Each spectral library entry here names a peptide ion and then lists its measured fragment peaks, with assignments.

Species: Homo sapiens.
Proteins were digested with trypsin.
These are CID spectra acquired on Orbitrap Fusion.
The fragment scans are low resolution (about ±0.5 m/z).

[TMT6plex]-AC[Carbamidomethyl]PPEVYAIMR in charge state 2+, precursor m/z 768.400
230.24[14]
301.21[14] b1
433.35[21]
457.14[16]
461.33[28] b2
632.40[18]
648.30[36]
672.06[31]
701.85[24]
715.11[22]
719.30[20]
730.23[13]
733.13[62]
736.36[44]
740.49[14]
741.90[35]
745.27[15]
746.25[20]
747.23[18]
747.97[22]
750.28[29]
751.30[28]
752.35[30] y6
754.02[25]
756.46[39]
759.54[42] p-H2O 2+
784.31[14] b5
812.87[14]
883.34[18] b6
904.34[14]
920.59[13]
1009.32[25]
1075.41[100] y9
1117.36[17] b8
1235.33[20] y10
1361.62[14] b10
1377.54[15]
1378.53[15]
1380.57[19]
1381.56[16]
Probability: 98%

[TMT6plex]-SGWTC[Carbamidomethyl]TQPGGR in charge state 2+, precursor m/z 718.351
369.34[9]
376.36[7]
386.22[8] y4
490.33[9]
532.17[8] a3 or y9 2+
560.30[7] b3
615.33[6] y6
647.34[8]
648.82[11]
650.61[9]
651.89[22]
661.27[7] b4
664.79[12]
672.71[7]
673.88[6]
675.77[9]
682.37[10]
683.53[22]
686.28[32]
687.28[10]
690.23[9]
691.37[14]
696.63[100]
698.12[13]
700.33[40]
701.16[12]
701.78[13]
703.57[17]
706.23[12]
709.44[80] p-H2O 2+
876.39[14] y8
885.18[6]
1050.11[25]
1051.09[8]
1119.17[6]
1277.36[7]
1278.29[13]
1279.33[10]
1280.29[8]
1281.35[14]
Probability: 99%

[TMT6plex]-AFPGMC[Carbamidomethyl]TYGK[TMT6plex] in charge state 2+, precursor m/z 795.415
230.24[6]
298.16[10]
301.26[16] b1
326.17[8]
376.35[6] y1
420.37[9] a2
433.32[7] y2
448.31[24] b2
449.33[9] b2 isotope
455.19[7]
493.29[6]
572.23[10] y8 2+
596.45[7] y3
606.98[29]
644.74[16]
645.85[11]
739.29[10]
743.33[18]
750.31[6]
768.68[9]
773.67[7]
775.05[8]
777.95[9]
781.17[7]
786.82[12]
857.21[7]
858.46[7]
861.14[5]
909.82[100]
966.43[9] a7
1046.27[5]
1142.28[27] y8
1143.57[65]
1290.46[13]
1361.56[6]
1432.65[7]
1433.62[13]
1434.62[10]
1435.66[16]
1436.68[9]
Probability: 99%

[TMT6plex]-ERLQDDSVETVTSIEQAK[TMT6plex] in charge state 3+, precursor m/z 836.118
376.37[24] y1
436.53[19] b5 2+
447.39[34] y2
494.00[54] b6 2+
558.39[11] y3-NH3
575.40[41] y3
576.33[11] y3 isotope
651.62[43] b9 2+
679.63[10]
686.35[10] y4-H2O
687.67[14]
693.10[59] b10-H2O 2+
702.19[63] b10 2+
704.44[96] y4
705.46[29] y4 isotope
742.65[58]
751.72[67] b11 2+
754.48[10]
780.31[25]
784.16[11]
793.21[53]
801.67[26]
802.51[39]
804.39[21]
814.57[15]
817.35[24] y5
818.51[25] y13 2+
824.33[13]
827.55[16]
845.74[21] b13 2+
893.36[80]
902.22[25] b14 2+
904.32[32] y6
905.57[19]
966.85[100] b15 2+
986.13[9]
1005.26[46]
1006.51[29]
1030.88[79] b16 2+
1066.21[61] b17 2+
Probability: 99%

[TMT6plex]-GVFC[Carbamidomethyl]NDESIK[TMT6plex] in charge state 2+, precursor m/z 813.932
287.33[12] b1
358.40[15] a2 or y1-H2O
376.41[39] y1
386.33[19] b2
489.46[13] y2
533.41[17] b3
576.42[31] y3
665.37[7] a4
687.41[12] y4-H2O
693.34[10] b4
705.45[68] y4
735.26[11]
759.88[7]
768.62[16]
782.24[52]
790.78[13]
792.13[8]
796.10[13]
805.28[42] p-H2O 2+
922.61[100] b6
934.34[14] y6
1051.42[31] b7
1094.33[22] y7
1110.43[16] a8
1138.43[24] b8
1223.36[7]
1233.34[7]
1241.35[31] y8
1242.60[12]
1251.35[24]
1252.54[8]
1269.35[7]
1397.63[19]
1451.68[8]
1452.69[8]
1468.73[39]
1469.73[55]
1470.74[32]
1471.75[28]
1472.74[19]
Probability: 99%